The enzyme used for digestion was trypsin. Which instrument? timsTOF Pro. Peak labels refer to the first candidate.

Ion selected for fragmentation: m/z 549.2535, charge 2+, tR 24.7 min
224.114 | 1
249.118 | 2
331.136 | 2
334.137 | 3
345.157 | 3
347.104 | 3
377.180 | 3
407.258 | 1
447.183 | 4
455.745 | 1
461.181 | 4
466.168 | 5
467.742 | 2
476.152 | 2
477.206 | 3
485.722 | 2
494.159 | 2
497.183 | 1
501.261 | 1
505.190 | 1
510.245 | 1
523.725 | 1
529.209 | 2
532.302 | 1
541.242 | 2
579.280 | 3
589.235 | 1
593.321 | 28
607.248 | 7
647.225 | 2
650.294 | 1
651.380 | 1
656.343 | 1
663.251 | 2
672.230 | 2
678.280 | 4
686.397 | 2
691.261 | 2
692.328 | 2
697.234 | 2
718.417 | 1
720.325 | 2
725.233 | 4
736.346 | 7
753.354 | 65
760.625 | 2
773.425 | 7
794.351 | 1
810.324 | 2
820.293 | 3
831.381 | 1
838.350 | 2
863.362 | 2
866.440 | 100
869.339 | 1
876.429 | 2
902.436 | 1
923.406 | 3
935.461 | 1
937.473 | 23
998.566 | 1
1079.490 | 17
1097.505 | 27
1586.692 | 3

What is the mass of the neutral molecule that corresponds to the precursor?
1096.492 Da, i.e. (m/z − 1.00728) × 2.

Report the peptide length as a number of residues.
Its length is 9 residues.

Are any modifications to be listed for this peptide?
Yes. Modification(s): carbamidomethylation on C1 and carbamidomethylation on C4.

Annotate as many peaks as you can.
407.258: y3
593.321: y5
753.354: y6
377.180: y6^2
866.440: y7
937.473: y8
345.157: b3
505.190: b4
691.261: b6
820.293: b7-H2O
663.251: a6
1097.505: parent
334.137: internal GEF

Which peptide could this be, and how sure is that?
C[+57.0215]ALC[+57.0215]GEFLK
Reliability: 0.99
Other possibilities: none